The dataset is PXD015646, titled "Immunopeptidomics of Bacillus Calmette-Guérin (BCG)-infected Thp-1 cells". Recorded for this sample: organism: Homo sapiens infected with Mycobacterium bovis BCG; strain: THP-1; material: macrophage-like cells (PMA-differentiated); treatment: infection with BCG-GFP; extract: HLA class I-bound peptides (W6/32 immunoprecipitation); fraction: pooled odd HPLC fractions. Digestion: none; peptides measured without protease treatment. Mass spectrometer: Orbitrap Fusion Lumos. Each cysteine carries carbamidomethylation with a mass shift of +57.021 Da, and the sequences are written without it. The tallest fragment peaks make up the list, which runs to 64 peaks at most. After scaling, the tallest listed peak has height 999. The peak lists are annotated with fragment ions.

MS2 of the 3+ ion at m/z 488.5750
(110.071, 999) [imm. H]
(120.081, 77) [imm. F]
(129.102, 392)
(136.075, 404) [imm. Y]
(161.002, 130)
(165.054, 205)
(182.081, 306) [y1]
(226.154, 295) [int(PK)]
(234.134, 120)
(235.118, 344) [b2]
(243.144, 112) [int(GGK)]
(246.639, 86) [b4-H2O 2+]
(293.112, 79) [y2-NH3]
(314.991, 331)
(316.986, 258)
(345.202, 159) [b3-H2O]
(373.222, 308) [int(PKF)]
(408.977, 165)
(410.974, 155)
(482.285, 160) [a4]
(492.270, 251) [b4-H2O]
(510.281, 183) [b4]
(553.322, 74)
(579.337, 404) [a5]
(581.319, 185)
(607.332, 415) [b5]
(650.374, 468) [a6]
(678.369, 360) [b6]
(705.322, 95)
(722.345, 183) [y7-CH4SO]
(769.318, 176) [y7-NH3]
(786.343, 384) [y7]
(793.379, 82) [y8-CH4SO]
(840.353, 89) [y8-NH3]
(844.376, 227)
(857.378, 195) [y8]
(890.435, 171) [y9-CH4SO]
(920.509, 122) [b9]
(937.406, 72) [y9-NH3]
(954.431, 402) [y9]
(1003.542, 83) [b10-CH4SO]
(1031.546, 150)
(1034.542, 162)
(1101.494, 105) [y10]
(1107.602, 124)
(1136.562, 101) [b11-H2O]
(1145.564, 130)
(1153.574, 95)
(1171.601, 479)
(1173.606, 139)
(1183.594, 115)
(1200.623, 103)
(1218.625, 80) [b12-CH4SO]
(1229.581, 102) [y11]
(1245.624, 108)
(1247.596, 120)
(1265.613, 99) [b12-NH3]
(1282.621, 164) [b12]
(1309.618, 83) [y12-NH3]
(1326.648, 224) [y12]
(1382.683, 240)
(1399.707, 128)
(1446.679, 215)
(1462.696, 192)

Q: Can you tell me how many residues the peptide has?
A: Peptide length = 13 residues.

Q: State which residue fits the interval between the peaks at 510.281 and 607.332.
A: The residue matching the gap of 97.051 is proline (P), residue mass 97.053.

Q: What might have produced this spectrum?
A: HPKFPAGGKM[Oxidation]SQY [0.99]

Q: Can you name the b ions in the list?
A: b2, b4, b5, b6, b9 and b12.